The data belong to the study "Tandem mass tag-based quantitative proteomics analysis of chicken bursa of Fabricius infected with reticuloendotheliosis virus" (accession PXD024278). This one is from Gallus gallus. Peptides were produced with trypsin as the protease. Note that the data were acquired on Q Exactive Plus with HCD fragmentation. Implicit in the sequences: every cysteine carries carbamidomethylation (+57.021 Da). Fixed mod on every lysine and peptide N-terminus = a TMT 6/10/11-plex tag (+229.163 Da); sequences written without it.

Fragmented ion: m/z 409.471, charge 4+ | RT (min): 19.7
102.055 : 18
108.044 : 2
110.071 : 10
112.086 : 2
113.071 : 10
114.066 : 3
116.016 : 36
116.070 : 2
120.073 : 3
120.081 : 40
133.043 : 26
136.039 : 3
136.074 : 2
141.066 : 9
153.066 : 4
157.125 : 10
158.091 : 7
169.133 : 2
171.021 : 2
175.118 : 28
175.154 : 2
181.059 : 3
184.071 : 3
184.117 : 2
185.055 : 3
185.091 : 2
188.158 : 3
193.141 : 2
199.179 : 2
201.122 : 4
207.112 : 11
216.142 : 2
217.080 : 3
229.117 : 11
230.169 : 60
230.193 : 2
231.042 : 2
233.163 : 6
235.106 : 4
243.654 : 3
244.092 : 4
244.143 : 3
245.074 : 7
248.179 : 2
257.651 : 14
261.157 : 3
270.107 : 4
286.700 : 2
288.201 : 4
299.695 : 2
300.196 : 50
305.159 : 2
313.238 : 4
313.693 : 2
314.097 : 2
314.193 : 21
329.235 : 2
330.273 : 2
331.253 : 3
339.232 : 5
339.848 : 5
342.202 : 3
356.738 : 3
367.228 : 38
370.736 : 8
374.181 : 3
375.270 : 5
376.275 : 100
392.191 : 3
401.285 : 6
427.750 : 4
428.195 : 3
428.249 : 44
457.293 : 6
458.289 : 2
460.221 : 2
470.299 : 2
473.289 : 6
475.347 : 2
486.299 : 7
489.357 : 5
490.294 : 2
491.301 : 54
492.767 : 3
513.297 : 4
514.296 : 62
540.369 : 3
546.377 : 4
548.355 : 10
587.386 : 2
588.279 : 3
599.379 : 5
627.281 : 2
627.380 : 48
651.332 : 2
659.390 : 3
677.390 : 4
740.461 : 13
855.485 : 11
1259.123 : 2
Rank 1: HFILDECDK, 0.99
Formula: C67[13C]8H117N15[15N]2O21S
Intensity explained: 65%
Cleavages seen: 8 of 8
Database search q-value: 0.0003
Protein: Spliceosome RNA helicase DDX39B (DDX39B, Q5ZHZ0)
Protein's organism: Gallus gallus
Measured neutral mass: 1633.855 Da
Peak annotations: 376.275 = y1, 491.301 = y2, 651.332 = y3, 367.228 = b1, 184.117 = b1^2+, 514.296 = b2, 257.651 = b2^2+, 627.380 = b3, 314.193 = b3^2+, 740.461 = b4, 370.736 = b4^2+, 855.485 = b5, 428.249 = b5^2+, 492.767 = b6^2+, 473.289 = y2-H2O, 339.232 = a1, 486.299 = a2, 599.379 = a3, 201.122 = int(LD-CO), 217.080 = int(DE-CO), 229.117 = int(LD), 233.163 = int(FI-CO), 245.074 = int(DE), 261.157 = int(FI), 342.202 = int(ILD), 102.055 = imm. E, 110.071 = imm. H, 120.081 = imm. F, 133.043 = imm. C(cam), 230.169 = cleaved tag